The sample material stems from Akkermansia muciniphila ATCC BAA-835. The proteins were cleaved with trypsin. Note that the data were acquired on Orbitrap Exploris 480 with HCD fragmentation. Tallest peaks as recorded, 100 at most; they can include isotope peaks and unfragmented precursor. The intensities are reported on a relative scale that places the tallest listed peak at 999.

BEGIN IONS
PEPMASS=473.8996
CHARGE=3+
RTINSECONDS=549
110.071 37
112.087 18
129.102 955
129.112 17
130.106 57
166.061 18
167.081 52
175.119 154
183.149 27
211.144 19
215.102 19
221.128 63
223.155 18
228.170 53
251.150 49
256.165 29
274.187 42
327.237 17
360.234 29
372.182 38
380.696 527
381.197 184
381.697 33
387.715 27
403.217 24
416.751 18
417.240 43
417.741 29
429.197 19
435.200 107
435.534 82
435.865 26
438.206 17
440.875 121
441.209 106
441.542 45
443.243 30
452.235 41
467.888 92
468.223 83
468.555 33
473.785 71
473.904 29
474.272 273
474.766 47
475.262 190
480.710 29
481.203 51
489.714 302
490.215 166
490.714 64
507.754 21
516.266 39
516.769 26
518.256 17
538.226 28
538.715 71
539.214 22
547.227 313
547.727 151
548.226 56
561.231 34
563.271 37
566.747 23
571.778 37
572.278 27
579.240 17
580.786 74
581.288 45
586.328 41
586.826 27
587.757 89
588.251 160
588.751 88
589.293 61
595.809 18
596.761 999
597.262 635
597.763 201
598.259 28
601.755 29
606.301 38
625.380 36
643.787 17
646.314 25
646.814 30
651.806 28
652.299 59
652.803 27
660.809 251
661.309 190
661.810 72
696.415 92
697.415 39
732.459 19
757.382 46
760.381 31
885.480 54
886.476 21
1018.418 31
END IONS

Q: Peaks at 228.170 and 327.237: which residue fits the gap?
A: Gap: 99.067 | Match: valine (V) | Residue mass: 99.068

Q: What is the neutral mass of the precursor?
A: Take the m/z, subtract 1.00728, multiply what remains by 3, and you get 1418.677 Da.

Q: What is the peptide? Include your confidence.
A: VKVDCDHYRER 99%

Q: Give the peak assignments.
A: imm. H 110.071, imm. R-NH3 112.087, imm. R 129.112, y1 175.119, b2-NH3 211.144, internal VD 215.102, b2 228.170, b3 327.237, y5-NH3^2 372.182, y5^2 380.696, y5^2 13C 381.197, y5^2 13C2 381.697, y6^2 438.206, y10^3 440.875, y10^3 13C 441.209, y10^3 13C2 441.542, b8^2 480.710, y7-NH3^2 481.203, y7^2 489.714, y7^2 13C 490.215, y7^2 13C2 490.714, y8-H2O^2 538.226, y8-NH3^2 538.715, y8-NH3^2 13C 539.214, y8^2 547.227, y8^2 13C 547.727, y8^2 13C2 548.226, y9-H2O^2 587.757, y9-NH3^2 588.251, y9-NH3^2 13C 588.751, y9^2 596.761, y9^2 13C 597.262, y9^2 13C2 597.763, y9^2 13C3 598.259, y4-NH3 606.301, y10-H2O^2 651.806, y10-NH3^2 652.299, y10-NH3^2 13C 652.803, y10^2 660.809, y10^2 13C 661.309, y10^2 13C2 661.810, y5 760.381